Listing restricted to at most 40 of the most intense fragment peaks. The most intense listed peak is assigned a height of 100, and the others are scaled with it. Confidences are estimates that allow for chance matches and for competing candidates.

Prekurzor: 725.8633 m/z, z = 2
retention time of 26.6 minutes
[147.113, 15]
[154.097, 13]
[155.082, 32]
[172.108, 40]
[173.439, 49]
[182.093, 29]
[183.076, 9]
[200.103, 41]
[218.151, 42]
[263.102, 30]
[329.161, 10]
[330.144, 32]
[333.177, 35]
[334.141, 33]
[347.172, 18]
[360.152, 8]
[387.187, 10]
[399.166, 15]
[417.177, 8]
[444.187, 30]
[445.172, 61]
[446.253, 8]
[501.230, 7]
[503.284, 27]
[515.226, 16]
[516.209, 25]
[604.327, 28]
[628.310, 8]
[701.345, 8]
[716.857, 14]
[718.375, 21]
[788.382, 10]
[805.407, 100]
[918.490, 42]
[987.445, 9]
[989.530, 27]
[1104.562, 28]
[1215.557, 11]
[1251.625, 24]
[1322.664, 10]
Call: QAFDAISNTGIDAK (prob. 0.99)
Mods: none; Molecular formula: C62H99N17O23; Mass error: +1.4 ppm; Backbone bonds with an ion: 12 of 13; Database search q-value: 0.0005; From protein: Stage 0 sporulation protein,DNA-binding protein Spo0J-like (CD630_36730, Q181S5); Organism: Clostridioides difficile; Observed mass: 1449.712 Da
Assignments:
| m/z | ion |
|---|---|
| 147.11 | y1 |
| 172.11 | a2 |
| 182.09 | b2-H2O |
| 183.08 | b2-NH3 |
| 200.10 | b2 |
| 218.15 | y2 |
| 263.10 | int FD |
| 329.16 | b3-H2O |
| 330.14 | b3-NH3 |
| 333.18 | y3 |
| 334.14 | int AFD |
| 347.17 | b3 |
| 360.15 | int SNTG |
| 387.19 | int DAIS |
| 444.19 | b4-H2O |
| 445.17 | b4-NH3 |
| 503.28 | y5 |
| 515.23 | b5-H2O |
| 516.21 | b5-NH3 |
| 604.33 | y6 |
| 628.31 | b6-H2O |
| 701.35 | y7-NH3 |
| 716.86 | precursor-H2O++ |
| 718.38 | y7 |
| 788.38 | y8-NH3 |
| 805.41 | y8 |
| 918.49 | y9 |
| 989.53 | y10 |
| 1104.56 | y11 |
| 1215.56 | b12-H2O |
| 1251.63 | y12 |
| 1322.66 | y13 |

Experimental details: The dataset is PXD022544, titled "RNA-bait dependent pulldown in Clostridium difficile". organism=Clostridioides difficile 630. Sample conditions: strain: 630; material: cell lysate; extract: RNA-bait pull-down eluate (streptavidin beads). Proteolysis was carried out with trypsin. Instrument: Orbitrap Fusion, HCD.